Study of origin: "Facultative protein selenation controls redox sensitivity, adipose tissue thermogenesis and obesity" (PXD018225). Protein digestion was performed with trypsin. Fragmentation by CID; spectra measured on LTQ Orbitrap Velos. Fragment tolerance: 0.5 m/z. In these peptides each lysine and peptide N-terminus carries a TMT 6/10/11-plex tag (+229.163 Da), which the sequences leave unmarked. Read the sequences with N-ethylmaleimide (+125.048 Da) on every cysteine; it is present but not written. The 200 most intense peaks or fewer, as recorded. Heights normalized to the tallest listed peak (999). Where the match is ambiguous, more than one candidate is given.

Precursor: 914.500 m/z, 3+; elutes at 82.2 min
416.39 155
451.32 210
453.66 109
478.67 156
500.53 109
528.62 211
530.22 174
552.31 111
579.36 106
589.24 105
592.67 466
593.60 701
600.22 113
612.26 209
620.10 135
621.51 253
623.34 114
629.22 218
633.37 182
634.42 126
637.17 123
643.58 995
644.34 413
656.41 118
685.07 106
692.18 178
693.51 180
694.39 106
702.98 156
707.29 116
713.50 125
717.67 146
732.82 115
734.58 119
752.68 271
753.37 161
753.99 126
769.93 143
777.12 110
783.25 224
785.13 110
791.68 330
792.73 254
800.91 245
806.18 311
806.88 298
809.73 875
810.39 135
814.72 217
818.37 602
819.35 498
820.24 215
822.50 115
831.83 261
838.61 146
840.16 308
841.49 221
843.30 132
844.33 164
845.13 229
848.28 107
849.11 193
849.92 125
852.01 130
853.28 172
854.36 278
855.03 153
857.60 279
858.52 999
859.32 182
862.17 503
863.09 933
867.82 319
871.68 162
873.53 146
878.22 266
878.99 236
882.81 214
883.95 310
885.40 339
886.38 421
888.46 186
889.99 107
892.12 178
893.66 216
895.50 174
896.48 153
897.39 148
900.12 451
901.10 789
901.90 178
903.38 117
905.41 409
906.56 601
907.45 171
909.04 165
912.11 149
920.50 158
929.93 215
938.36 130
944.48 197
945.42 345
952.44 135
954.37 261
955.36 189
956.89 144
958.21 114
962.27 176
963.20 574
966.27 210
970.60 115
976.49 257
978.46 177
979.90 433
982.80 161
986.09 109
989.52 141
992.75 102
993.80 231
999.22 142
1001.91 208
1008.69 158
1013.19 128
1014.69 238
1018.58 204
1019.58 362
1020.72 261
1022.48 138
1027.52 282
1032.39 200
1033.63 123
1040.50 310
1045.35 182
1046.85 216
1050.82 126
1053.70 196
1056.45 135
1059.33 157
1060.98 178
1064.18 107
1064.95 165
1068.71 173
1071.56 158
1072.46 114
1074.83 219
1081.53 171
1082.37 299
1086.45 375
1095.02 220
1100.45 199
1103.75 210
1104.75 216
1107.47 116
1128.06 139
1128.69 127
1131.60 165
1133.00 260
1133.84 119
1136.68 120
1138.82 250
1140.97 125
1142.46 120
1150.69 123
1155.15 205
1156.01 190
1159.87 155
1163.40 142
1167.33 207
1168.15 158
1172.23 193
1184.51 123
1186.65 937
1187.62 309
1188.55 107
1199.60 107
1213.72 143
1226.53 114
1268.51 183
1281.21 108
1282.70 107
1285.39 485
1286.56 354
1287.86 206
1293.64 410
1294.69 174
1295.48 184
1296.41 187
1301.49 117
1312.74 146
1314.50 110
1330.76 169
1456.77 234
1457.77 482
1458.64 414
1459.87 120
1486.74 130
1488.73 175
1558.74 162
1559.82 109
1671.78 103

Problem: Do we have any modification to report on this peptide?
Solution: No modifications to list.

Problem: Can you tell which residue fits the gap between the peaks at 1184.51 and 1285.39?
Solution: The spacing comes out at 100.88. That corresponds to threonine (T), residue mass 101.05.

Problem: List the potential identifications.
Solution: KENAPGETPCLLSPALFQSR, 98%

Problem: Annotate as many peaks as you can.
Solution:
- b8++, 643.58
- y7, 818.37
- b11++, 862.17
- b8, 1285.39
- b7++, 592.67
- y8, 905.41
- b8 M+1, 1286.56
- b10++, 806.18
- y10, 1131.60
- b7, 1184.51

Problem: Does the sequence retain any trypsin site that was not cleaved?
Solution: n = 1; after K1.

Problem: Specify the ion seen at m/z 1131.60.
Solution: The ion y10 accounts for m/z 1131.60: the last 10 residues (LLSPALFQSR), charge 1+.

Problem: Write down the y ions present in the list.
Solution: y7, y8 and y10.